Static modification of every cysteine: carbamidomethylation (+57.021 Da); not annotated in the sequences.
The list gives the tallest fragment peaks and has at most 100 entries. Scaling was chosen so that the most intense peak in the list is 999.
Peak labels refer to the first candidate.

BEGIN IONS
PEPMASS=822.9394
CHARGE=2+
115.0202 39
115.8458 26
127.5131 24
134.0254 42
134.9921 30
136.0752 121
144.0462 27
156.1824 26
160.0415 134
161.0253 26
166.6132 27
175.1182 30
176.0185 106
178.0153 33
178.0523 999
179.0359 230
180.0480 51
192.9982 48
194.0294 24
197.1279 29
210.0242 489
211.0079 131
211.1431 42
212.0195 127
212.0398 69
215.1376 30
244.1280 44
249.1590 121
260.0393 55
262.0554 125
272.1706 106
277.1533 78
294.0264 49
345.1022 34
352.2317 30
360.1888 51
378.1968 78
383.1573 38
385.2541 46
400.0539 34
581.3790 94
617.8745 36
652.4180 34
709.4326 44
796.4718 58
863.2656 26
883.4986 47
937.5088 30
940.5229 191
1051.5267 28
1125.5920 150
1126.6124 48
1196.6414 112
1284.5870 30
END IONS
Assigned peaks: 136.0752 -> imm Y, 175.1182 -> y1, 244.1280 -> internal-TAA, 249.1590 -> a2, 272.1706 -> y2, 277.1533 -> b2, 360.1888 -> b3-H2O, 378.1968 -> b3, 385.2541 -> y3, 581.3790 -> y5, 652.4180 -> y6, 709.4326 -> y7, 796.4718 -> y8, 883.4986 -> y9, 940.5229 -> y10, 1125.5920 -> y12, 1196.6414 -> y13
Rank 1: YLTAAGQGSSGAPVLPR
Confidence in the match: very high
Competing matches: none close
Calculated mass: 1643.8631 Da; Precursor mass error: +0.7 ppm; Backbone bonds with an ion: 13 of 16; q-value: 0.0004; Organism: Mus musculus; Order taken from the database: Y1-L2, G6-Q7, P13-V14

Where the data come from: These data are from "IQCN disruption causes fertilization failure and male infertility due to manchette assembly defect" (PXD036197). The material is from Mus musculus. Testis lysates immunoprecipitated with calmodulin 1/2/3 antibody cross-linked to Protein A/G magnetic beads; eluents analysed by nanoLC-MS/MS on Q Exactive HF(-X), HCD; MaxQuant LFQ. Sample details: strain: C57BL/6J; material: testis; time: 8 weeks of age; extract: calmodulin immunoprecipitation eluate. The sample was digested using trypsin. Spectra from Q Exactive HF. Processing: isotope clusters collapsed and converted to charge 1; other peaks left as measured.